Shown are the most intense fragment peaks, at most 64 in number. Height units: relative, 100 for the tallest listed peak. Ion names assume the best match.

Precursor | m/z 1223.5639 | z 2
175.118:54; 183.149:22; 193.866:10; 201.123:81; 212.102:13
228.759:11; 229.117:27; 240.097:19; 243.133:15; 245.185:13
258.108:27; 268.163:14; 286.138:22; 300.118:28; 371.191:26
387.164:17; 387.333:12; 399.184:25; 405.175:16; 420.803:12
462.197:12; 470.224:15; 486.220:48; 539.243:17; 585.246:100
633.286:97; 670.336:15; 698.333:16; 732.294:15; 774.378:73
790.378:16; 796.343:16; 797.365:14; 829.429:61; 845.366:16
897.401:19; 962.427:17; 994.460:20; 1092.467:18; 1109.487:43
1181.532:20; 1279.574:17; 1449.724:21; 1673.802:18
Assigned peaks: 245.185 y2; 829.429 y8; 229.117 b2; 486.220 b4; 633.286 b5; 796.343 b6; 897.401 b7; 1109.487 b9-18; 201.123 a2; 286.138 internal DVA; 300.118 internal PSD; 371.191 internal IEQ; 387.164 internal EQF-18; 399.184 internal PSDV; 405.175 internal EQF; 470.224 internal PSDVA; 585.246 internal PSDVAD
Best match: DIEQFYTTEITEM(ox)PSDVADLL, probability 90%
Modified residues: oxidation on M13
Calculated monoisotopic mass: 2445.1145 Da
Precursor mass error: -0.5 ppm
Intensity explained: 55%
Backbone bonds with an ion: 7 of 20
Protein: RNA helicase (PTTT1_LOCUS44432, A0A8J9X627)
Precursor neutral mass: 2445.113 Da

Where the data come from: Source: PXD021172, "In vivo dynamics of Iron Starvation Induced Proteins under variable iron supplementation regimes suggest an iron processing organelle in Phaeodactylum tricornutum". Sample species: Phaeodactylum tricornutum. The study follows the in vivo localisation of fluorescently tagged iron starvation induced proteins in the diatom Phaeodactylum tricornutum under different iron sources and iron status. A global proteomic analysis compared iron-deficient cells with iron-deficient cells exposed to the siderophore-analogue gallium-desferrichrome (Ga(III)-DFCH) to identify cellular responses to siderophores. Sample conditions: material: cells. Digested with trypsin. Spectra were acquired on Q Exactive Plus.